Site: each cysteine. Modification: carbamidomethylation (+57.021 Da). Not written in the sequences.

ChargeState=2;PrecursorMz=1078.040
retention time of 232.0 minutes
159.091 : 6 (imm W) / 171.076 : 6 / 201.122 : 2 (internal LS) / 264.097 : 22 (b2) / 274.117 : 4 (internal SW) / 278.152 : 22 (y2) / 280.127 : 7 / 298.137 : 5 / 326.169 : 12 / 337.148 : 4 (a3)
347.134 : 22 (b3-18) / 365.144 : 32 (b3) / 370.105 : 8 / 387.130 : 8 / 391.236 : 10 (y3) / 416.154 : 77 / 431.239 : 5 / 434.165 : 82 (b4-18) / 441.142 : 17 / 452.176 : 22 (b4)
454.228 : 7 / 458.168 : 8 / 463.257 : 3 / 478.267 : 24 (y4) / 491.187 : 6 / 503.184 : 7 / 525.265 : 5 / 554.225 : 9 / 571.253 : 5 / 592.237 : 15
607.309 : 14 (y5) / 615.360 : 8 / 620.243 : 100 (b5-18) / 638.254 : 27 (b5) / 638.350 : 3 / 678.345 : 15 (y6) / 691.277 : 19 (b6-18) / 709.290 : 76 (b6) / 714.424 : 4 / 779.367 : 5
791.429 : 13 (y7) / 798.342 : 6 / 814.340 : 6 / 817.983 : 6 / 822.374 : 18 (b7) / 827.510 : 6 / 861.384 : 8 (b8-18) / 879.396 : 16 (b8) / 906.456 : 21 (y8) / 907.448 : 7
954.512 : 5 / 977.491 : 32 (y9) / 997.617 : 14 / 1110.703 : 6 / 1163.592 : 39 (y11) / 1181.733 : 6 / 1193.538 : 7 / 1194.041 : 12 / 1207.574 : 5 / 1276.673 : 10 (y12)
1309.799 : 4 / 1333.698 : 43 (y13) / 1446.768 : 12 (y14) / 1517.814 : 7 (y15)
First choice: [Carbamyl]-GYTSWAIGLSVADLAESIMK - very high, 99%
Modified residues: carbamylation on the N-terminus; Elemental formula: C96H151N23O31S; Monoisotopic mass: 2154.0667 Da; Cleavages seen: 16 of 19; Source protein: L-lactate dehydrogenase A chain (LDHA, P00338); Protein's organism: Homo sapiens; Measured neutral mass: 2154.065 Da; Order not shown by the fragments: G1-Y2, S10-V11, M19-K20

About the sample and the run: Derived from Homo sapiens. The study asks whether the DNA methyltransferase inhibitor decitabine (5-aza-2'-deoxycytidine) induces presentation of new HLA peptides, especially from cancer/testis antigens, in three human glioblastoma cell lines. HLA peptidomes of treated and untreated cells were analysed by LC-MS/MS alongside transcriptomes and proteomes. Recorded for this sample: material: glioblastoma cell line cells. Fragmentation by HCD.